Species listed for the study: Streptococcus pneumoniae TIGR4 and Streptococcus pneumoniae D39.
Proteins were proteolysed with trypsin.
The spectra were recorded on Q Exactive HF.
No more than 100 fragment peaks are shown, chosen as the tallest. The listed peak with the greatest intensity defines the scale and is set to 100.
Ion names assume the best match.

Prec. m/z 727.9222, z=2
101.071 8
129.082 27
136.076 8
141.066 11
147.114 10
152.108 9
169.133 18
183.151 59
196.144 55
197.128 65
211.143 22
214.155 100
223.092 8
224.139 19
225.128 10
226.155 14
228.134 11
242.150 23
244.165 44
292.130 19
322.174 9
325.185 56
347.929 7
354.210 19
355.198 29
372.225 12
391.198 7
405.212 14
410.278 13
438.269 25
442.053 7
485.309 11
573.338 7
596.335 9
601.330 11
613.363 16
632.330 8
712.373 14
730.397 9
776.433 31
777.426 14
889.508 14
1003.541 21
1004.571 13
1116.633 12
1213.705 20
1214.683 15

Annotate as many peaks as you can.
y1 (147.11), y2 (244.17), y3 (372.23), y4 (485.31), y5 (613.36), y6 (776.43), y7 (889.51), y8 (1003.54), y9 (1116.63), y10 (1213.71), b2 (242.15), y2-H2O (226.16), y3-NH3 (355.20), y5-NH3 (596.34), b2-H2O (224.14), b3-NH3 (322.17), a1 (101.07), a2 (214.16), int LP-CO (183.15), int LP (211.14), int LN (228.13), int YQ (292.13), int PLN (325.19), int NLY (391.20), int LYQ (405.21), int LPLN (438.27), int PLNLY (601.33), Imm-Y (136.08)

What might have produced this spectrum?
QLPLNLYQIQPK [near certain, 99%]

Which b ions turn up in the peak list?
b2.

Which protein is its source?
Proline--tRNA ligase (proS, Q04MI4, Streptococcus pneumoniae), residues 127 to 138.

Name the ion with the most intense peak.
The ion at m/z 214.155 is a2, corresponding to the first 2 residues (QL), charge 1+, minus CO.